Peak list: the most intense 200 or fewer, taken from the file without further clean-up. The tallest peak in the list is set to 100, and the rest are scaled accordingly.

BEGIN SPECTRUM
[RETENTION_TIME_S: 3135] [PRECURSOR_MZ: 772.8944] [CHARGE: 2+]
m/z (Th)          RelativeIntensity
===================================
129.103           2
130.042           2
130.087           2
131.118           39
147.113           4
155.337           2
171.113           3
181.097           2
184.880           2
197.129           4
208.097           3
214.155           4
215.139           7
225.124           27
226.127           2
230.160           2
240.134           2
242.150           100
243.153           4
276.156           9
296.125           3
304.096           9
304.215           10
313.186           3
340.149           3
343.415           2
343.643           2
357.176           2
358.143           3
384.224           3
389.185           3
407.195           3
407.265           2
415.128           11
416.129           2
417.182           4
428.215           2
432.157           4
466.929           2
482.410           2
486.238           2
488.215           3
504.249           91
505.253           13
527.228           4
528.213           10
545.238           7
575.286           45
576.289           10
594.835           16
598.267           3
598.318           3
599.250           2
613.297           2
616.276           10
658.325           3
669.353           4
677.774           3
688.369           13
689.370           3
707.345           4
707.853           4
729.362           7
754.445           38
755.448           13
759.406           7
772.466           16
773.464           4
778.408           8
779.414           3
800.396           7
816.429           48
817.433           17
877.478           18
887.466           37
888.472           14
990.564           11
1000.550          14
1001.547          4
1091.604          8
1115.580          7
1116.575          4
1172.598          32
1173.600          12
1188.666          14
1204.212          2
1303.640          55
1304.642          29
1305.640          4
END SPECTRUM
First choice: LQMGDLAGAIAPMEK
Chance of being right: 99%
PTMs: none | Chemical formula: C66H113N17O21S2 | Precursor error: +0.3 ppm | Intensity explained: 70% | Bond coverage: 13 of 14 | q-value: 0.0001 | Organism: Synechocystis sp. | Neutral mass: 1543.774 Da | Order not fixed by the main ion series: L1-Q2
Peaks accounted for:
y1	147.113
y2	276.156
y3	407.195
y4	504.249
y5	575.286
y6	688.369
y7	759.406
y8	816.429
y9	887.466
y10	1000.550
y11	1115.580
y12	1172.598
y13	1303.640
b2	242.150
b5	545.238
b6	658.325
b7	729.362
y1-H2O	129.103
y1-NH3	130.087
y3-H2O	389.185
y4-H2O	486.238
y14-H2O++	707.345
b2-NH3	225.124
b5-H2O	527.228
b5-NH3	528.213
a2	214.155
int MGD	304.096
int LAGA	313.186
int GDLA	357.176
int PME	358.143
int MGDL	417.182
int QMGD	432.157
b2-NH3 13C	226.127
b2 13C	243.153
y4 13C	505.253
y5 13C	576.289
y6 13C	689.370
y14-H2O++ 13C	707.853
y8 13C	817.433
y9 13C	888.472
y10 13C	1001.547
y11 13C	1116.575
y12 13C	1173.600
y13 13C	1304.642
y13 13C2	1305.640
Likely also present: ELDPTLVNEQFLK, charge 2, m/z 773.41; its peaks: y3 407.265, y6 778.408, y7 877.478, y8 990.564, y9 1091.604, y10 1188.666

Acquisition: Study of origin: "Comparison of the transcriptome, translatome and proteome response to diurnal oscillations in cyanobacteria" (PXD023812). Origin (species): Synechocystis sp. PCC 6803 substr. GT-I. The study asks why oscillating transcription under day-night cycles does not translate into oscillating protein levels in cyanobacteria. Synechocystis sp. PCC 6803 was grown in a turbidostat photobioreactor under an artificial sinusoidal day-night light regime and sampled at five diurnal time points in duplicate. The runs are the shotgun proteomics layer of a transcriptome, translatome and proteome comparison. Sample details: strain: PCC 6803 substrain GT-I; material: cells; medium: BG-11; setting: turbidostat photobioreactor, artificial day-night light regime, 7% CO2. The enzyme used for digestion was trypsin. Precursors were fragmented using HCD; instrument: Q Exactive HF.